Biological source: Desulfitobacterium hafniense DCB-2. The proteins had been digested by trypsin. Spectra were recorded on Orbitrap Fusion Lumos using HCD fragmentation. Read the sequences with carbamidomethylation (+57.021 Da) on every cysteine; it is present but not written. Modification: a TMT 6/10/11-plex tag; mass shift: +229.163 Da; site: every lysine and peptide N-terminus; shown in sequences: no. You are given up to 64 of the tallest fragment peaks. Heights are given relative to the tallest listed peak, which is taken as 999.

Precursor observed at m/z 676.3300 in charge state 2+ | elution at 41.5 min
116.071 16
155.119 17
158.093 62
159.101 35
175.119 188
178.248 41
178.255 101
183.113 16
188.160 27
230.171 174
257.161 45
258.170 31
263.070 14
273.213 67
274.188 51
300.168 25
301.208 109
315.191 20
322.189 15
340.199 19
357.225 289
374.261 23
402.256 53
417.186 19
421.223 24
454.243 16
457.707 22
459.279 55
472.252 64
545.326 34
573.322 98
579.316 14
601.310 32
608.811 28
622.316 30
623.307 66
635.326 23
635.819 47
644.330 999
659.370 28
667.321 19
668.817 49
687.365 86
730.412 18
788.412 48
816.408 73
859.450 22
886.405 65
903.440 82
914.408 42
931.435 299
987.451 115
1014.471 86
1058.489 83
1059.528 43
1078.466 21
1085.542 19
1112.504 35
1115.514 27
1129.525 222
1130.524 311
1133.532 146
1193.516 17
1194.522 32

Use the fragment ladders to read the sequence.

At charge 2+, a precursor m/z of 676.3300 gives a neutral mass of 1350.645 Da.

Starting from water plus a proton (19.018), the y series reads from the C-terminus:
y1 175.119: +156.101 = R
y2 274.188: +99.069 = V
y3 421.223: +147.035 = M(+15.99)
From the last y ion to the whole peptide (MH+): 930.43 = a stretch that the mass alone does not identify

Take a proton (1.007) as the start and read the b series from the N-terminus:
b1 301.208: +300.201 = A with the terminal +229.16
b2 402.256: +101.048 = T
b3 459.279: +57.023 = G
b4 573.322: +114.043 = N
b5 687.365: +114.043 = N
b6 816.408: +129.043 = E
b7 931.435: +115.027 = D
b8 1078.466: +147.031 = M(+15.99)
Gap between the last b ion and the whole peptide (MH+, less water): 255.18 = perhaps R + V (order unknown)

The matched peptide reads ATGNNEDM(ox)VR and has a calculated mass of 1350.640 Da.

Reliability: 99%
Fragment annotation: precursor-CH4SO²⁺ 644.330; b7 931.435; y3-CH4SO 357.225; y1 175.119; whole tag 230.171; y9-CH4SO 987.451; b1 301.208; b4 573.322; b5 687.365; b8-CH4SO 1014.471; a7 903.440; b6 816.408; a1 273.213; y8-CH4SO 886.405; y4-CH4SO 472.252; y1-NH3 158.093; b3 459.279; b2 402.256; y2 274.188; a6 788.412; y2-NH3 257.161; b7-NH3 914.408; a4 545.326; a5 659.370; y3 421.223; a2 374.261; b8 1078.466; precursor-H2O²⁺ 667.321